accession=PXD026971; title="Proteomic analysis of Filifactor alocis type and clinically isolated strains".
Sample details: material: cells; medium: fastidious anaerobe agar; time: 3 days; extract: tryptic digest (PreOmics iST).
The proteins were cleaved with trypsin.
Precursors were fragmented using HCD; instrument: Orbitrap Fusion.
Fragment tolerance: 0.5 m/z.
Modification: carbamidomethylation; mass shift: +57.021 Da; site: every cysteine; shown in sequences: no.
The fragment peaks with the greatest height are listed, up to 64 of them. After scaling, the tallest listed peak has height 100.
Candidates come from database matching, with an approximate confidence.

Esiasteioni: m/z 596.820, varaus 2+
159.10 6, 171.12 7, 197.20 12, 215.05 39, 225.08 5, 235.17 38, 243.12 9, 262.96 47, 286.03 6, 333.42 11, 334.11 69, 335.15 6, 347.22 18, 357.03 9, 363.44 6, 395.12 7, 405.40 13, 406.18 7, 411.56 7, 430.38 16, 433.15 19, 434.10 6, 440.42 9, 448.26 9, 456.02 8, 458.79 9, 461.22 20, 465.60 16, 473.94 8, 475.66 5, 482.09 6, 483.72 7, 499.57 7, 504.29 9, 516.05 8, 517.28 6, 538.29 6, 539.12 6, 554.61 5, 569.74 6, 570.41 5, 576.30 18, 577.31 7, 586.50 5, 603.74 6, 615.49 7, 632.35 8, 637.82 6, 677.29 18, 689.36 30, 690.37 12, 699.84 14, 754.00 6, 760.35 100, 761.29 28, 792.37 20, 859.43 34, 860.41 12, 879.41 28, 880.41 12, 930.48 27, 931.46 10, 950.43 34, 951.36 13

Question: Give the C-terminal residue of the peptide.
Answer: The residue is lysine (K).

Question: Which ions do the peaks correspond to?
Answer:
235.17  a2
262.96  b2
334.11  b3
430.38  y8(2+)
433.15  b4
434.10  b4 M+1
461.22  y4
504.29  b5
576.30  y5
577.31  y5 M+1
689.36  y6
690.37  y6 M+1
760.35  y7
761.29  y7 M+1
859.43  y8
860.41  y8 M+1
930.48  y9
931.46  y9 M+1

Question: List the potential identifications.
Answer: DFAVALDSARK - very strong